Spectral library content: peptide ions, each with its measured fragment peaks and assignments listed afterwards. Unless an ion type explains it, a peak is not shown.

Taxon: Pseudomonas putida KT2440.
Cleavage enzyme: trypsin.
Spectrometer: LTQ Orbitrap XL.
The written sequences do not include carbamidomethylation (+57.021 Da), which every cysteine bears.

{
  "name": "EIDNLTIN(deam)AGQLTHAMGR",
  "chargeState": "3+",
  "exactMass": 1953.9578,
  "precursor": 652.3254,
  "peaks": {"175.119": [49, "y1"], "215.138": [807, "a2"], "225.124": [49, "b2-H2O"], "230.076": [301, "internal DN"], "434.219": [123, "y4"], "485.744": [102, "y9^2"], "521.268": [321, "y10^2"], "571.276": [298, "y5"], "578.779": [1000, "y11^2"], "635.316": [362, "y12^2"], "672.325": [342, "y6"], "685.846": [236, "y13^2"], "1156.554": [526, "y11"]}
}
Confidence: strong, 90%
Could also be: EIDNLTLN(deam)AGQLTHAMGR [very weak, 5%]